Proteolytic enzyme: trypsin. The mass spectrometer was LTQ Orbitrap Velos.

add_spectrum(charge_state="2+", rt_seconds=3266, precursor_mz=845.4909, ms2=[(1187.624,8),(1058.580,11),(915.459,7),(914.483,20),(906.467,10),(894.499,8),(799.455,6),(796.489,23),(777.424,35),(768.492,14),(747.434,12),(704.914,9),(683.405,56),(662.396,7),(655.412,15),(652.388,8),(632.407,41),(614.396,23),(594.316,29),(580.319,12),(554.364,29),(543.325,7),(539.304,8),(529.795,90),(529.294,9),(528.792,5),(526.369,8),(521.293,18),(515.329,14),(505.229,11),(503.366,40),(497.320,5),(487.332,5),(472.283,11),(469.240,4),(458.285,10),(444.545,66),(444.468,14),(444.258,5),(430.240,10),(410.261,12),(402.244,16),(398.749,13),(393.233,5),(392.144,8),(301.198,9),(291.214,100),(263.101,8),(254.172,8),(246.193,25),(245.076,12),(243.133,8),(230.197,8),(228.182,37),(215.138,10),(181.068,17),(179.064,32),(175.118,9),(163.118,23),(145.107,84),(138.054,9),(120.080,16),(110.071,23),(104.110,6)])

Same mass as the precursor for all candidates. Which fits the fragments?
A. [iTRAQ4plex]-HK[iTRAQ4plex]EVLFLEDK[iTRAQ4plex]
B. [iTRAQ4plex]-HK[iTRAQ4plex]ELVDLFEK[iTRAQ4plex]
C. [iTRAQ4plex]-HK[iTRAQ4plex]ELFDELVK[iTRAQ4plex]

Result: C, [iTRAQ4plex]-HK[iTRAQ4plex]ELFDELVK[iTRAQ4plex]. b and y ions matched to peaks: 4 for A, 6 for B and 14 for C.

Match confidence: fairly confident
Marked peaks:
110.071: immonium H
120.080: immonium F
145.107: whole tag
215.138: EL-CO internal
243.133: EL internal
245.076: DE internal
254.172: a1
263.101: FD internal
291.214: y1
392.144: FDE internal
402.244: K[iTRAQ4plex]E internal
472.283: b5++
497.320: K[iTRAQ4plex]EL-H2O internal
503.366: y3
505.229: ELFD internal
515.329: K[iTRAQ4plex]EL internal
526.369: a2
529.795: b6++
554.364: b2
594.316: b7++
614.396: y4-H2O
632.407: y4
655.412: a3
662.396: K[iTRAQ4plex]ELF internal
683.405: b3
704.914: y9++
747.434: y5
768.492: a4
796.489: b4
894.499: y6
1058.580: b6
1187.624: b7